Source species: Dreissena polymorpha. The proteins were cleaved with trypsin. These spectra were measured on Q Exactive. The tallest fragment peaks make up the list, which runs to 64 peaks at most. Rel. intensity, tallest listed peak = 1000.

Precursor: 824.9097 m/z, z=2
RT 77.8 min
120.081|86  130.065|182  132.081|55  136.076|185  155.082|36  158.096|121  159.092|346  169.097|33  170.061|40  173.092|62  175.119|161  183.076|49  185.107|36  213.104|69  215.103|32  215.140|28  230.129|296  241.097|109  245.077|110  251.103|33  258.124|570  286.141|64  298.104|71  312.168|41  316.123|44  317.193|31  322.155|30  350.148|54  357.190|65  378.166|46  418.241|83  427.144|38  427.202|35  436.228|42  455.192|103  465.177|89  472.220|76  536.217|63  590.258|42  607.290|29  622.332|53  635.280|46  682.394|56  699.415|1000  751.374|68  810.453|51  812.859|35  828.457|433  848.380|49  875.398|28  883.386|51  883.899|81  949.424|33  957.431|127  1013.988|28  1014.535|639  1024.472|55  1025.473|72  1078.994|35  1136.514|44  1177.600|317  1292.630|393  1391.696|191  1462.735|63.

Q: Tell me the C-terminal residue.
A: Arginine (R).

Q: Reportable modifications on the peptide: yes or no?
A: No, nothing to report.

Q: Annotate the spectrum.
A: 175.119 y1 | 317.193 y3 | 418.241 y4 | 699.415 y7 | 828.457 y8 | 1014.535 y9 | 1177.600 y10 | 1292.630 y11 | 1391.696 y12 | 1462.735 y13 | 258.124 b2 | 357.190 b3 | 472.220 b4 | 635.280 b5 | 682.394 y7-NH3 | 810.453 y8-H2O | 230.129 a2 | 607.290 a5 | 155.082 internal TA-H2O | 169.097 internal PA | 173.092 internal TA | 215.103 internal VD | 215.140 internal IT | 286.141 internal AVD | 322.155 internal YW-CO | 350.148 internal YW | 378.166 internal VDY | 465.177 internal DYW | 136.076 immonium Y | 159.092 immonium W

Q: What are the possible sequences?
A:
#1 WAVDYWEPAITAAR, probability 0.99

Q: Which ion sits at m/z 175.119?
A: m/z 175.119 is identified as y1, representing the last residue (R), charge 1+.

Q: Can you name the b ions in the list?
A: b2, b3, b4 and b5.

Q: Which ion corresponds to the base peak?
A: The ion y7 accounts for m/z 699.415: the last 7 residues (PAITAAR), charge 1+.

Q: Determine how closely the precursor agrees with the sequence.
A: By calculation the m/z is 824.9095, which means an error of +0.2 ppm.